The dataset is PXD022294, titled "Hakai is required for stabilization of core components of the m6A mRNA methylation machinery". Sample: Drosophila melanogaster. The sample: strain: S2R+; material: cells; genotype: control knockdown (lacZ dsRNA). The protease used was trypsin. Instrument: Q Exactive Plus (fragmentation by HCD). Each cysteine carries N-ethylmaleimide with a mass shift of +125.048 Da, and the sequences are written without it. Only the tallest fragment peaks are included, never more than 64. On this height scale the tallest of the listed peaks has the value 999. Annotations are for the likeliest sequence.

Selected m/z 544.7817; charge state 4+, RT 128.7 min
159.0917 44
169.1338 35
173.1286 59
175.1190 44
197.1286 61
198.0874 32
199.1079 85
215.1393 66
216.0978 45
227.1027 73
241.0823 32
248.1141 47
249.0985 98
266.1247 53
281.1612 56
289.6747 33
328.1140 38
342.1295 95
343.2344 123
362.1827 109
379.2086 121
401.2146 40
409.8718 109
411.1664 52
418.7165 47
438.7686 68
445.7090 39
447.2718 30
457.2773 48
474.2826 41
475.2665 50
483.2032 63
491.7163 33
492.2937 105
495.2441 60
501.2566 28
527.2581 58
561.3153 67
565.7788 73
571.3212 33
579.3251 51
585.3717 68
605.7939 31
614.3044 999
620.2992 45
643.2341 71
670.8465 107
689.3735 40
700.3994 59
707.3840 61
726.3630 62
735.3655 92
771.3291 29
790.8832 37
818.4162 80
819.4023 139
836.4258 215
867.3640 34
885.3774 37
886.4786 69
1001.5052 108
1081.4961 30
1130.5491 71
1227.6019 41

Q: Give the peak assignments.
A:
mz,ion
343.2344,y3+ +PVK
457.2773,y4+ +N
585.3717,y5+ +K
700.3994,y6+ +D
886.4786,y7+ +W
1001.5052,y8+ +D
501.2566,y8++
1130.5491,y9+ +E
565.7788,y9++
1227.6019,y10+ +P
614.3044,y10++
409.8718,y10+++
670.8465,y11++ +L
735.3655,y12++ +E
266.1247,b2+ +QH
379.2086,b3+ +L
492.2937,b4+ +L
579.3251,b5+ +S
707.3840,b6+ +Q
836.4258,b7+ +E
418.7165,b7++
605.7939,y10-NH3++
726.3630,y12-H2O++
790.8832,y13-NH3++
248.1141,b2-H2O+
249.0985,b2-NH3+
362.1827,b3-NH3+
474.2826,b4-H2O+
561.3153,b5-H2O+
281.1612,b5-H2O++
689.3735,b6-H2O+
818.4162,b7-H2O+
819.4023,b7-NH3+
169.1338,internal-PV-CO
197.1286,internal-PV
198.0874,internal-SQ-H2O
199.1079,internal-PE-CO
216.0978,internal-SQ
227.1027,internal-PE
342.1295,internal-PED
643.2341,internal-PEDWD
771.3291,internal-PEDWDK
159.0917,imm(W)

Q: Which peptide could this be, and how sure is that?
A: QHLLSQELPEDWDKNPVK
P(correct): 0.99